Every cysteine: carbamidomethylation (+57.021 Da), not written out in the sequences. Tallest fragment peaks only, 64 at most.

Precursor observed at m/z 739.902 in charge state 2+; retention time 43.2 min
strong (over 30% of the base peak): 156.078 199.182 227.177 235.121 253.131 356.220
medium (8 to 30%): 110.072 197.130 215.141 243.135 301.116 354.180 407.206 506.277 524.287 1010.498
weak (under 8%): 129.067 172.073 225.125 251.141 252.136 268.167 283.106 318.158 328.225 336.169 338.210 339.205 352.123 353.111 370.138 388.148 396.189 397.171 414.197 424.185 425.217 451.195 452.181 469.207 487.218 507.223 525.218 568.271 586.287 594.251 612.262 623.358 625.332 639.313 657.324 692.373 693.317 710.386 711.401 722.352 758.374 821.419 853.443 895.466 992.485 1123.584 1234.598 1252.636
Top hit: IIEIN(deam)GQSVVATPH (confident, 99%)
PTMs: deamidation on N5
Chemical formula: C65H107N17O22
Theoretical neutral mass: 1477.7777 Da
Intensity explained: 82%
Backbone bonds with an ion: 11 of 13
Measured neutral mass: 1477.789 Da
Labelled peaks: a2 = 199.18, b2 = 227.18, y2 = 253.13, y2-H2O = 235.12, b3 = 356.22, y1 = 156.08, y4-H2O = 407.21, y5 = 524.29, H immonium = 110.07, internal IE-CO = 215.14, y10 = 1010.50, internal IE = 243.14, internal N(deam)GQ = 301.12, y3 = 354.18, y5-H2O = 506.28, y7 = 710.39, y4 = 425.22, y9 = 895.47, internal IE-H2O = 225.13, y10-H2O = 992.49, y3-H2O = 336.17, a3 = 328.23, y11 = 1123.58, y6 = 623.36, b3-H2O = 338.21, y12 = 1252.64, y7-H2O = 692.37, internal N(deam)GQS = 388.15, y8-NH3 = 821.42

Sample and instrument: The analysed material came from Homo sapiens. Fragmentation | HCD.